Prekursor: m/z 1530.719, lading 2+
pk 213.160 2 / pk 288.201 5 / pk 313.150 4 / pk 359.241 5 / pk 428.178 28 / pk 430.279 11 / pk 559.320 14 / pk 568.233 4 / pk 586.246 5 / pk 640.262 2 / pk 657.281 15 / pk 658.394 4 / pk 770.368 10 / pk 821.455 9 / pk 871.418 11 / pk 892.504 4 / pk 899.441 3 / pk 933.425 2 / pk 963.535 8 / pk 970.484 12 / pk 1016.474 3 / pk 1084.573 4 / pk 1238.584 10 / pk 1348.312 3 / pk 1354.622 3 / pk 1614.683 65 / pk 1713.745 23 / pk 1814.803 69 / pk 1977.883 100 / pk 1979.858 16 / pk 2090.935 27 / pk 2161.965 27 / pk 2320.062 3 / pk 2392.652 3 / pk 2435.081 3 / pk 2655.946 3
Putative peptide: VITPSQDSAAIYTVC(cam)TDC(cam)DAAYVEAAIR - 0.99
Modified residues: carbamidomethylation on C15 and carbamidomethylation on C18; Calculated monoisotopic mass: 3059.4216 Da; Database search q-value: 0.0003; Protein match: Uncharacterized protein (NVIE_005810, A0A060HGS9); Location: 70-97; Species: Nitrososphaera viennensis
Labelled peaks: 213.160 b2; 288.201 y2; 313.150 internal-PSQ; 359.241 y3; 428.178 internal-PSQD; 430.279 y4; 559.320 y5; 586.246 internal-PSQDSA; 658.394 y6; 821.455 y7; 892.504 y8; 899.441 b9; 963.535 y9; 970.484 b10; 1238.584 y11; 1614.683 y14; 1713.745 y15; 1814.803 y16; 1977.883 y17; 2090.935 y18; 2161.965 y19; 2320.062 y21; 2435.081 y22

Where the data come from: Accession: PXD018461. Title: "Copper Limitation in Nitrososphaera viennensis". The sample derives from Nitrososphaera viennensis EN76. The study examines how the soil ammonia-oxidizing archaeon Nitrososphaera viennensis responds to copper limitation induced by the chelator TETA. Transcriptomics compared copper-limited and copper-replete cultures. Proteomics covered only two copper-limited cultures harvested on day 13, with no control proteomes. Sample details: strain: EN76; material: cells; treatment: copper limitation (TETA chelator); time: 13 days; extract: TRIzol protein extract. Protein cleavage by trypsin. Instrument for these spectra: Q Exactive Plus. The software merged each recognised isotope cluster into one peak at charge 1.